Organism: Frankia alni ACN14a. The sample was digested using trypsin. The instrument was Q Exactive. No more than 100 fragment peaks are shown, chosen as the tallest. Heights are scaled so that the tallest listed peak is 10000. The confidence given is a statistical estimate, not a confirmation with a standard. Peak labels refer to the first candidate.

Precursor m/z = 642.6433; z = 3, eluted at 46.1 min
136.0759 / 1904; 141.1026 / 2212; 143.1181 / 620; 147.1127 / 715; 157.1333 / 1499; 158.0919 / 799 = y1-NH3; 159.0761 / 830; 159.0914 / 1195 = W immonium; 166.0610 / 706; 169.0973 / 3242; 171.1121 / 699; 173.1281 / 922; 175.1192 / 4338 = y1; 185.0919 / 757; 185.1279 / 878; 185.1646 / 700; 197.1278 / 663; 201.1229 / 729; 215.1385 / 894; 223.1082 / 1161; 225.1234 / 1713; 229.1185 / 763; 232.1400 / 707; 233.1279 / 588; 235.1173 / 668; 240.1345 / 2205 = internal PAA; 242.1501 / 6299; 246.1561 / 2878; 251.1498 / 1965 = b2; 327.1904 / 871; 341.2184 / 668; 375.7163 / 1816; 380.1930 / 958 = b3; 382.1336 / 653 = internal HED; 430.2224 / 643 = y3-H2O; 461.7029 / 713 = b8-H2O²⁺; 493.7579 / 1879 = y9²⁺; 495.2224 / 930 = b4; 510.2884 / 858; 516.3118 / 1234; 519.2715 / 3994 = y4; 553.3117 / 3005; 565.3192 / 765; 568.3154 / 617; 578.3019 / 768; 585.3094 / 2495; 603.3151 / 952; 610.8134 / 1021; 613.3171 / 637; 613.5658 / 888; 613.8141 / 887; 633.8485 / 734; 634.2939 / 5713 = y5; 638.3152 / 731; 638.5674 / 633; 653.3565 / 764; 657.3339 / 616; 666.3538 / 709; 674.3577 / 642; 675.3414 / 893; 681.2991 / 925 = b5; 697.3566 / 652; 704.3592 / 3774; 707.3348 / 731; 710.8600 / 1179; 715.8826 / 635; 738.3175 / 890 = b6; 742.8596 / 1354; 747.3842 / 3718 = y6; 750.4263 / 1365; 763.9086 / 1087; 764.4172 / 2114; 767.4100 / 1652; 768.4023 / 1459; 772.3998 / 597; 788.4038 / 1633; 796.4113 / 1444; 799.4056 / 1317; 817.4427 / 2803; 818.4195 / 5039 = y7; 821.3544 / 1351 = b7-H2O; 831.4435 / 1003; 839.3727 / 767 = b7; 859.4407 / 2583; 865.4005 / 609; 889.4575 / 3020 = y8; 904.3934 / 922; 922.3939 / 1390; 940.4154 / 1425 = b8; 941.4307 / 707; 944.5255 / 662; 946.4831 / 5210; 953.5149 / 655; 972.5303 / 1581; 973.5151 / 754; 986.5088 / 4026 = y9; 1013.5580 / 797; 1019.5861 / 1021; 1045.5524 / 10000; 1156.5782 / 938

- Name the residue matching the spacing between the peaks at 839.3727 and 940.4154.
  For a gap of 101.0427, the match is threonine (T), with residue mass 101.0477.

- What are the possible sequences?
  LHEDWGTTPAAIDAC[+57.0215]LR, near certain, 99%